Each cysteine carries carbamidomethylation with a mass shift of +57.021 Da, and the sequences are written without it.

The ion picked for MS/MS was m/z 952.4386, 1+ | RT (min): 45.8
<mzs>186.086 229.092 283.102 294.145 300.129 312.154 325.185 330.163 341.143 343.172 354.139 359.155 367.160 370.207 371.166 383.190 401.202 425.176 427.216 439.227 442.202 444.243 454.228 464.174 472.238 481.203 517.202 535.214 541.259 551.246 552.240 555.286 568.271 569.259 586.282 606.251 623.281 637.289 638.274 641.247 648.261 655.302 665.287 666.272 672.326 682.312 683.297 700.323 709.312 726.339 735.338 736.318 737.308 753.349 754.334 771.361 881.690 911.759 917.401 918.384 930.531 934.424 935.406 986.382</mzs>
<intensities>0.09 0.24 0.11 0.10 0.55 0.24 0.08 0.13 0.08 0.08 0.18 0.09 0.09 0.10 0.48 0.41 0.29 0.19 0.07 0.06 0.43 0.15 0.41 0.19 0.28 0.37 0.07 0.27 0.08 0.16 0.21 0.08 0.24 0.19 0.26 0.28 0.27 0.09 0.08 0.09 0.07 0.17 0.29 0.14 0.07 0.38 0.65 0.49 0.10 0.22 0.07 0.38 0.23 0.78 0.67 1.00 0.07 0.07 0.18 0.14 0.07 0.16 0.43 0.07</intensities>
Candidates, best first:
1. ESIAANNAY, high
Molecular formula: C40H61N11O16; Calculated monoisotopic mass: 951.4298 Da; Precursor error: +1.6 ppm; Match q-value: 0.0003; Protein: Protein CIP2A (CIP2A, Q8TCG1); Residues: 548-556; Observed mass: 951.431 Da; Order not fixed by the main ion series: E1-I3
Peak annotations: 186.086 is int AN; 229.092 is int NN; 300.129 is int ANN; 330.163 is b3+; 367.160 is y3+; 370.207 is int IAAN; 371.166 is int AANN; 383.190 is b4-H2O+; 401.202 is b4+; 444.243 is a5+; 454.228 is b5-H2O+; 464.174 is y4-NH3+; 472.238 is b5+; 481.203 is y4+; 535.214 is y5-NH3+; 552.240 is y5+; 568.271 is b6-H2O+; 569.259 is b6-NH3+; 586.282 is b6+; 606.251 is y6-NH3+; 623.281 is y6+; 672.326 is a7+; 682.312 is b7-H2O+; 683.297 is b7-NH3+; 700.323 is b7+; 753.349 is b8-H2O+; 754.334 is b8-NH3+; 771.361 is b8+; 934.424 is p-H2O+; 935.406 is p-NH3+

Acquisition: Recorded for this sample: organism: Homo sapiens infected with Mycobacterium bovis BCG; strain: THP-1; material: macrophage-like cells (PMA-differentiated); treatment: infection with BCG-GFP; extract: HLA class I-bound peptides (W6/32 immunoprecipitation); fraction: pooled odd HPLC fractions. The peptides were not produced by a protease digestion step. Acquisition was done on Orbitrap Fusion Lumos.